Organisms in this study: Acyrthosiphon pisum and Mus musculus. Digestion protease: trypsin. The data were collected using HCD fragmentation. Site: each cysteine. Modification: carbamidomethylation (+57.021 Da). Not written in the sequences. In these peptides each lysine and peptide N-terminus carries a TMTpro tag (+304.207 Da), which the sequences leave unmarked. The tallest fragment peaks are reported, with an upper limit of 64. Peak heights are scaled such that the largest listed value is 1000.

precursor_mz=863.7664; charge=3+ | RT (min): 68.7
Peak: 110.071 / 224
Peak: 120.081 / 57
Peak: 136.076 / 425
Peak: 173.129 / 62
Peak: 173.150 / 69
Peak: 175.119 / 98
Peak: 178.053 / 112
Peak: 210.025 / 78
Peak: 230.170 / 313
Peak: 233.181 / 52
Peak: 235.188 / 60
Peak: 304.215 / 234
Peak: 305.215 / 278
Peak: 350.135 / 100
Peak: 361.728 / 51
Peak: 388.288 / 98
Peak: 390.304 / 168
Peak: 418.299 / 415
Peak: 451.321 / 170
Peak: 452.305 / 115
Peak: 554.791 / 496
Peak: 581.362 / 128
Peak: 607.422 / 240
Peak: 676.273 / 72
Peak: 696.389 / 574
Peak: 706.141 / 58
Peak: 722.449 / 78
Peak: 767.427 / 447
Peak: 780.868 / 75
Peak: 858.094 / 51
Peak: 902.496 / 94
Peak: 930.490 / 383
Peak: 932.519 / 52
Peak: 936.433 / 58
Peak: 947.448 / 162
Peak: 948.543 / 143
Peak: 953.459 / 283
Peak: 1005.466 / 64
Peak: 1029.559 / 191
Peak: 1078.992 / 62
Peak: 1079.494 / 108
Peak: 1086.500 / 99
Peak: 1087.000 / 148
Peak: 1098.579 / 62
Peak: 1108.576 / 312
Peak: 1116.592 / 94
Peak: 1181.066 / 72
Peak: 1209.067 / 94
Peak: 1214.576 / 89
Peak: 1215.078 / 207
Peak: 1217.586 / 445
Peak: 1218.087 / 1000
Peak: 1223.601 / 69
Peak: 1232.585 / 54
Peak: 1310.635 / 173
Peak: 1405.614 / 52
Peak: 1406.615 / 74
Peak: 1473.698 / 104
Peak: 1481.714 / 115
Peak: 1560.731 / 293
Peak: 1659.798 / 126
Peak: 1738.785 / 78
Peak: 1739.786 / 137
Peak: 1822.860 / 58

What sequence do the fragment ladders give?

The precursor is at m/z 863.7664, its charge is 3+, and its neutral mass is 2588.277 Da.

y-ion series, C-terminus onward, starting at 19.018 (water plus a proton):
y1 451.321: +432.303 = K(+304.21)
y2 607.422: +156.101 = R
y3 722.449: +115.027 = D
y5 948.543: +226.094 = maybe E + P; order not shown
y6 1108.576: +160.033 = C(+57.02)
y7 1223.601: +115.025 = D
y8 1310.635: +87.034 = S
y9 1473.698: +163.063 = Y
y10 1560.731: +87.033 = S
y11 1659.798: +99.067 = V
y12 1822.860: +163.062 = Y
Taking the last y ion from MH+ leaves 766.42 = a gap, not read here

b ions in order from the N-terminus, measured from a proton (1.007):
b1 418.299: +417.292 = L/I with the terminal +304.21
b2 581.362: +163.063 = Y
b3 696.389: +115.027 = D
b4 767.427: +71.038 = A
b5 930.490: +163.063 = Y
b6 1029.559: +99.069 = V
b7 1116.592: +87.033 = S
b ion 1481.714: +365.122 = a gap, not read here
b ion 1738.785: +257.071 = maybe C(+57.02) + P; order not shown

Across the two ladders, b 1738.785 to the complement of y 948.543: 97.04 = P
Across the two ladders, b 1738.785 to the complement of y 722.449: 129.06 = E

The matching sequence is LYDAYVSYSDCPEDRK, which has a calculated mass of 2588.271 Da. Telling L from I takes more than these masses.

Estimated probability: 0.99
Annotated peaks: 451.321 y1, 607.422 y2, 304.215 y2^2, 722.449 y3, 361.728 y3^2, 948.543 y5, 1108.576 y6, 554.791 y6^2, 1223.601 y7, 1310.635 y8, 1473.698 y9, 1560.731 y10, 780.868 y10^2, 1659.798 y11, 1822.860 y12, 947.448 y13^2, 1086.500 y15^2, 418.299 b1, 581.362 b2, 696.389 b3, 767.427 b4, 930.490 b5, 1029.559 b6, 1116.592 b7, 1481.714 b10, 1738.785 b12, 1098.579 b7-18, 390.304 a1, 902.496 a5, 858.094 precursor-17^3, 350.135 internal YDA, 136.076 immonium Y, 305.215 whole tag, 1087.000 y15^2 M+1, 1739.786 b12 M+1